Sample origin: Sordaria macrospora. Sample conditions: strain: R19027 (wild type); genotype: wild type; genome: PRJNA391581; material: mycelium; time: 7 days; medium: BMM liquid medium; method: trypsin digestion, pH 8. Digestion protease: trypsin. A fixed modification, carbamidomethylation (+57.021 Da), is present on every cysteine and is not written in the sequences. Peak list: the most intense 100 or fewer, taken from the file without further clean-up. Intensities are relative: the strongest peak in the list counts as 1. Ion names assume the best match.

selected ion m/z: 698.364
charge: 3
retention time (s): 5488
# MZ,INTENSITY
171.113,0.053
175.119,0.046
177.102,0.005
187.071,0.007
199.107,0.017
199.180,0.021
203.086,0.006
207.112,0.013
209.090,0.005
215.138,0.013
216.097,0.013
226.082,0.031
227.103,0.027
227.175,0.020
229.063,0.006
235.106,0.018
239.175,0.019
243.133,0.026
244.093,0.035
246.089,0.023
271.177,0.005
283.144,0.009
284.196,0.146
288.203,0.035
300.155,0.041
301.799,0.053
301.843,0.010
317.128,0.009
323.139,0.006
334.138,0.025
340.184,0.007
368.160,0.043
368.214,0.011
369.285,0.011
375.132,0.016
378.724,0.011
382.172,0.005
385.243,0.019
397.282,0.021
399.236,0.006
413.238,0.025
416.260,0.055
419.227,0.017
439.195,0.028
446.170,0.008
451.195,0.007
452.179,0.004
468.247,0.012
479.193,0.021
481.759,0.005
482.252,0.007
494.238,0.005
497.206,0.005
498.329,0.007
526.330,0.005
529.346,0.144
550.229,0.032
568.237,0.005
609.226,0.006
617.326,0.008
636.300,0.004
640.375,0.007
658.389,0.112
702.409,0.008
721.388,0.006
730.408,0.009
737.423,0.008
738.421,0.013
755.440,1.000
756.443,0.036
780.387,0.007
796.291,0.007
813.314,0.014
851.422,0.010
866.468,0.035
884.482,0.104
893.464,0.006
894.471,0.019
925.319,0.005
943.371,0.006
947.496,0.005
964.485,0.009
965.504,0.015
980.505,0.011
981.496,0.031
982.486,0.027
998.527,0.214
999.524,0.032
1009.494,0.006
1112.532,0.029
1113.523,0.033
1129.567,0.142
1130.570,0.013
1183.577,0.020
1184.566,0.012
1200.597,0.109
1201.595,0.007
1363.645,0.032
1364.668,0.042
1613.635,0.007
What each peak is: y1 +R 175.12, y2 +I 288.20, y3 +Q 416.26, y4 +L 529.35, y5 +E 658.39, y6 +P 755.44, y7 +E 884.48, y8 +N 998.53, y9 +M 1129.57, y10 +A 1200.60, b2 +GL 171.11, b3 +I 284.20, b4 +L 397.28, b7 +EGF 730.41, y2-NH3 271.18, y3-NH3 399.24, y5-H2O 640.38, y6-H2O 737.42, y6-NH3 738.42, y7-H2O 866.47, y8-NH3 981.50, y9-NH3 1112.53, y10-NH3 1183.58, a4 369.29, int(EG) 187.07, int(EP-CO) 199.11, int(LI-CO) 199.18, int(AM) 203.09, int(YA-CO) 207.11, int(EP-H2O) 209.09, int(LE-CO) 215.14, int(NE-CO) 216.10, int(NE-H2O) 226.08, int(EP) 227.10, int(LI) 227.18, int(YA) 235.11, int(LE) 243.13, int(NE) 244.09, int(MN) 246.09, int(LEG) 300.16, int(AMN) 317.13, int(EGF) 334.14, int(PEL) 340.18, int(GFY) 368.16, int(MNE) 375.13, int(ILEG) 413.24, int(GFYA) 439.20, int(AMNE) 446.17, int(PELQ) 468.25, int(EGFY) 497.21, y6 13C 756.44, y8 13C 999.52, y9 13C 1130.57, y10 13C 1201.60
Likeliest peptide: GLILEGFYAMNEPELQIR
P(correct): 99%
Could also be: none in contention
Mods: none
Share of listed intensity explained: 84%
Bond coverage: 14 of 17
Organism: Sordaria macrospora
Neutral mass: 2092.070 Da